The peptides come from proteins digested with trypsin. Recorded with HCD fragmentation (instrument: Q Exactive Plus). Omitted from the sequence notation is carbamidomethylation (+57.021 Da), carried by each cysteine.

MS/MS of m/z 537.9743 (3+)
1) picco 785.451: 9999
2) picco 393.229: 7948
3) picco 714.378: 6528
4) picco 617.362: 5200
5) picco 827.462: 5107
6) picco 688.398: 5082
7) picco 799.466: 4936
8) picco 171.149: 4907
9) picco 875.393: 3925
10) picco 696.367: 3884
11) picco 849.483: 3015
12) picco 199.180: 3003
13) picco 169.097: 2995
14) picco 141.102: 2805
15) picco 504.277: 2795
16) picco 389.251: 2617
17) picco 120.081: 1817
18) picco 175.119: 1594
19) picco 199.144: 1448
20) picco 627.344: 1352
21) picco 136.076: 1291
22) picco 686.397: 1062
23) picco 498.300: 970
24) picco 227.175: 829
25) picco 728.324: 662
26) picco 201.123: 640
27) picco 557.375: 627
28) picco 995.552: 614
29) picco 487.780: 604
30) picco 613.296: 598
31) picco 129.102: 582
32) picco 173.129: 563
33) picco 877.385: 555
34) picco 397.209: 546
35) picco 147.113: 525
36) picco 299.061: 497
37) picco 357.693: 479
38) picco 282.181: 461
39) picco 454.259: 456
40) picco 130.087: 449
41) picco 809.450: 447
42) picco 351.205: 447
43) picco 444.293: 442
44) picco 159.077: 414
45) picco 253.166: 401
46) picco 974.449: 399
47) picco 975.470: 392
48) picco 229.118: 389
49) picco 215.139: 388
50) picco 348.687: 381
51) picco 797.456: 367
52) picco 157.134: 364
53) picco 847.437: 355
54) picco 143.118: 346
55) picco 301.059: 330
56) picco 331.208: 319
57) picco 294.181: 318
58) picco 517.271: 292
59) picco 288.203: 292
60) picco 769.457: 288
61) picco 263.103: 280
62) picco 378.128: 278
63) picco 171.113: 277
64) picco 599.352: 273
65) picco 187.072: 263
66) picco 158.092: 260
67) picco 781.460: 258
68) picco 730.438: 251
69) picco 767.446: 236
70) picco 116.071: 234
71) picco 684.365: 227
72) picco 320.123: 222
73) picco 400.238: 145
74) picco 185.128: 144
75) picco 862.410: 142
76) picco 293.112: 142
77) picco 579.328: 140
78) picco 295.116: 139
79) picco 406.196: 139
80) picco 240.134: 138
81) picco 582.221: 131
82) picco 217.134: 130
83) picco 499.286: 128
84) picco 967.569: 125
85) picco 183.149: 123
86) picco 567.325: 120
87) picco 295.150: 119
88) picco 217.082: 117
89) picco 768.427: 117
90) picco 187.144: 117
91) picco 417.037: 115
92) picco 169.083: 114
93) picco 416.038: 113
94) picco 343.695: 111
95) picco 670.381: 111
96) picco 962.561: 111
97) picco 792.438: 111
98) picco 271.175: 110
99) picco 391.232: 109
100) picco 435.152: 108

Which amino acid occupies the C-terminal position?
Residue: arginine (R).

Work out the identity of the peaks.
785.45: y7 | 393.23: y7(2+) | 714.38: b6 | 617.36: y5 | 827.46: b7 | 688.40: y6 | 799.47: a7 | 696.37: b6-H2O | 169.10: int. PA | 141.10: int. PA-CO | 504.28: y4 | 389.25: y3 | 175.12: y1 | 627.34: b5 | 498.30: b4 | 201.12: int. SL | 995.55: b9 | 173.13: int. SL-CO | 397.21: int. PALD | 357.69: b6(2+) | 282.18: int. LPA | 809.45: b7-H2O | 253.17: b2-NH3 | 229.12: int. LD | 215.14: int. TL | 348.69: b6-H2O(2+) | 157.13: int. AL-CO | 288.20: y2 | 599.35: y5-H2O | 158.09: y1-NH3 | 767.45: y7-H2O | 185.13: int. AL | 217.08: int. ES | 768.43: y7-NH3 | 187.14: int. TL-CO | 670.38: y6-H2O | 271.18: y2-NH3

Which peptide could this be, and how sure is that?
LRLDESLPALDTLR
Match confidence: very high, 99%
Lower-ranked matches: none

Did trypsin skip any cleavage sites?
Count: 1. Location: after R2.

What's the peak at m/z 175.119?
Ion y1 is the peak at m/z 175.119: the last residue (R), charge 1+.

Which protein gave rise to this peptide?
Axoneme-associated protein GASP-180 (GL50803_0016745, A8BBT5, Giardia intestinalis), residues 852 to 865.